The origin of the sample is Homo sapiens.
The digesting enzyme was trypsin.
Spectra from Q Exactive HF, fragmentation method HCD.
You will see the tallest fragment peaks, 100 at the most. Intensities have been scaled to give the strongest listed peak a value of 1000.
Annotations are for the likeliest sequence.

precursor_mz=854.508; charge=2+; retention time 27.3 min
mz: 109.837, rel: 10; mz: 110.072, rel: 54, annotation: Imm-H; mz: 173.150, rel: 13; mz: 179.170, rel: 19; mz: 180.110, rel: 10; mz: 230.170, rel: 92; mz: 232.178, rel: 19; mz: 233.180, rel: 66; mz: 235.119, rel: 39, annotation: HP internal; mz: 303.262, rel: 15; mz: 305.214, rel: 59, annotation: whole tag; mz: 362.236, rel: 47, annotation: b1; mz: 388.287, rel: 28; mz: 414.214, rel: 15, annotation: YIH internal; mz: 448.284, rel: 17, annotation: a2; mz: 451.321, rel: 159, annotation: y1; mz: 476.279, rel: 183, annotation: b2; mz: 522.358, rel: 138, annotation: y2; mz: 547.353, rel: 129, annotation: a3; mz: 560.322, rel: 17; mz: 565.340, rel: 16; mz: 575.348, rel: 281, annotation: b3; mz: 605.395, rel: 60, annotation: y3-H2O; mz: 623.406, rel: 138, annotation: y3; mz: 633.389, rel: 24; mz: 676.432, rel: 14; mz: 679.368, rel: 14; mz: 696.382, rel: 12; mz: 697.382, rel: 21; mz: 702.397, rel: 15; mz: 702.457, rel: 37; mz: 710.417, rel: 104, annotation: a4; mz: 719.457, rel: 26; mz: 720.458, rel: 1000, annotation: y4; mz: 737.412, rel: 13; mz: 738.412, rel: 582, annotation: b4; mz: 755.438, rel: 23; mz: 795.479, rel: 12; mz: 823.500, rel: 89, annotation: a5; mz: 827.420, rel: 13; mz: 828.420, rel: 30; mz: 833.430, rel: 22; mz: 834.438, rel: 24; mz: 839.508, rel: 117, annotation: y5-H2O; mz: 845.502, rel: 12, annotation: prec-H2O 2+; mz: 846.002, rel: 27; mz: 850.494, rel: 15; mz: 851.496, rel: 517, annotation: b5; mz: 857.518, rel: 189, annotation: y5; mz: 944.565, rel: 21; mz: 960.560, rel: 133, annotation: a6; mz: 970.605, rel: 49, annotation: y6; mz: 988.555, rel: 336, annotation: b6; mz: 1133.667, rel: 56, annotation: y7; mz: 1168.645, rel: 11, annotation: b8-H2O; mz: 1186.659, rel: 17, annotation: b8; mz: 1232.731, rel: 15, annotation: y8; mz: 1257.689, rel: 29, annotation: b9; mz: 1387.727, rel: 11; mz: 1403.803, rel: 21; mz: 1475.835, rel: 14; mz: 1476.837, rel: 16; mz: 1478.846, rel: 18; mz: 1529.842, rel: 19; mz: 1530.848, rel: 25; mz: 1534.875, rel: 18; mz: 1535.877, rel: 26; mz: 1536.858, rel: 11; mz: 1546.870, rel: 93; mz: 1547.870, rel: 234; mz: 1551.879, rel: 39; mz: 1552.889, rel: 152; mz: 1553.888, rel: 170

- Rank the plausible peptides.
  (tmtpro)-GNVYIHPTAK(tmtpro) [confident, 99%]

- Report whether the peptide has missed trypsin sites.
  None.

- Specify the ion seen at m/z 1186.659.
  The peak at m/z 1186.659 comes from b8, that is, the first 8 residues (GNVYIHPT), charge 1+.